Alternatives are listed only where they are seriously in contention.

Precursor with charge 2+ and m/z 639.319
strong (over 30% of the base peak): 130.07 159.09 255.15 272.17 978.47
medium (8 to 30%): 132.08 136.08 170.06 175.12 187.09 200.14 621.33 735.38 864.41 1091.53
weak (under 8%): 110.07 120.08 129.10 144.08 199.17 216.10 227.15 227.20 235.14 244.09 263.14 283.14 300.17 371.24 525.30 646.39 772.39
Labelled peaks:
* 136.08 = immonium Y
* 159.09 = immonium W
* 175.12 = y1
* 216.10 = internal-NE-28
* 235.14 = internal-YV-28
* 244.09 = internal-NE
* 255.15 = y2-17
* 263.14 = internal-YV
* 272.17 = y2
* 300.17 = b2
* 371.24 = y3
* 621.33 = y5
* 735.38 = y6
* 864.41 = y7
* 978.47 = y8
* 1091.53 = y9
Proposed peptide: WLNENSYVPR
Confidence in the match: almost certain, 99%
Modified residues: none
Formula: C58H84N16O17
Intensity explained: 72%
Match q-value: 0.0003
Order not shown by the fragments: S6-Y7

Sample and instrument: The sample was sourced from Canis lupus familiaris. Recorded for this sample: material: serum; extract: SCX elution 100 mM NH4HCO3. Cleavage enzyme: trypsin. The mass spectrometer was Q Exactive.